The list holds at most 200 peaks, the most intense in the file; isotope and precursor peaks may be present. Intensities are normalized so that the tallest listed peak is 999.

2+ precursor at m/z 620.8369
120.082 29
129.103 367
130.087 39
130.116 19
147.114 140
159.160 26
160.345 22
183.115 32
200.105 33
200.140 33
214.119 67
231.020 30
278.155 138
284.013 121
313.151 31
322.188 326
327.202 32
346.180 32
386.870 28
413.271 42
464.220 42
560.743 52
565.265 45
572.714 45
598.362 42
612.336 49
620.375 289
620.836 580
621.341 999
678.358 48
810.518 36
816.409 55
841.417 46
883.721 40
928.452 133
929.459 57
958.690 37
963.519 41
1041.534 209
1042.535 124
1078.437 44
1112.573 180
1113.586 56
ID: KALSYITGEMK - 99%
Mods: none
Formula: C55H93N13O17S
Precursor mass error: +4.8 ppm
Cleavages seen: 9 of 10
Protein: Urea transporter 2 (SLC14A2, Q15849)
Location: 555-565
Protein's organism: Homo sapiens
Ion assignments:
m/z 147.114: y1
m/z 278.155: y2
m/z 464.220: y4
m/z 565.265: y5
m/z 678.358: y6
m/z 841.417: y7
m/z 928.452: y8
m/z 1041.534: y9
m/z 1112.573: y10
m/z 200.140: b2
m/z 963.519: b9
m/z 129.103: y1-H2O
m/z 130.087: y1-NH3
m/z 183.115: b2-NH3
m/z 620.836: parent 2+
m/z 929.459: y8 isotope
m/z 1042.535: y9 isotope
m/z 1113.586: y10 isotope

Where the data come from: Taxonomy: Homo sapiens. Spectra were acquired by HCD fragmentation.